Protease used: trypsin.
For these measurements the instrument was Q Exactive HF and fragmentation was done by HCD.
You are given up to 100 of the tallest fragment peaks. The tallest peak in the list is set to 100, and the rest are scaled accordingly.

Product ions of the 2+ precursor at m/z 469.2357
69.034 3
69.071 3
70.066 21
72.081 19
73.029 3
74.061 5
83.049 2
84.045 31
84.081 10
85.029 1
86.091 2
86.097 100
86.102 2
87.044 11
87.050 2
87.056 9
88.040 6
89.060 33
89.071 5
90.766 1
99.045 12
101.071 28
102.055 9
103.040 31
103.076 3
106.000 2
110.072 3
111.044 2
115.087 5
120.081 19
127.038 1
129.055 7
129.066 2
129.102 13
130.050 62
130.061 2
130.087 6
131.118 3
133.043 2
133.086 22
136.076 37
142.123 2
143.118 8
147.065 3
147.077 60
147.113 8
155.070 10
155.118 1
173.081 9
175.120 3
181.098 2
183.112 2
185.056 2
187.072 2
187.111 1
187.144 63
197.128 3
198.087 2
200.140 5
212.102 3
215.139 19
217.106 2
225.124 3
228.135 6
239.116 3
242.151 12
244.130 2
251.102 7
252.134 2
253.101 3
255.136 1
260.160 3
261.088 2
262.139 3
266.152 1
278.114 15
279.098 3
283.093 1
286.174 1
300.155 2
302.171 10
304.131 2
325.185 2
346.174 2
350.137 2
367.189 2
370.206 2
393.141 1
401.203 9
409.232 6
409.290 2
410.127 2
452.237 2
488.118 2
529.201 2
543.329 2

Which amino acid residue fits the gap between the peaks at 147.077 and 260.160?
The gap comes to 113.083. The residue that fits is leucine or isoleucine (L/I), residue mass 113.084.

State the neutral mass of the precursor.
A neutral mass of 936.457 Da follows from (m/z − 1.00728) × 2.

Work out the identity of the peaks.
{"y_1+": 147.077, "y_2+": 260.160, "b_2+": 215.139, "b_3+": 286.174, "b_4+": 401.203, "y_1-H2O+": 129.066, "y_1-NH3+": 130.050, "y_2-H2O+": 242.151, "b_2-H2O+": 197.128, "a_1+": 74.061, "a_2+": 187.144, "int. AD": 187.072, "int. NI-CO": 200.140, "int. NI": 228.135, "int. DY-CO": 251.102, "int. YN": 278.114, "int. DY": 279.098, "int. LAD": 300.155, "int. ADY": 350.137, "int. DYN": 393.141, "imm(Q-NH3)": 84.045, "imm(L/I)": 86.097, "imm(N)": 87.056, "imm(D)": 88.040, "imm(Q)": 101.071, "imm(Y)": 136.076}

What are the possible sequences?
TLADYNIQ, very likely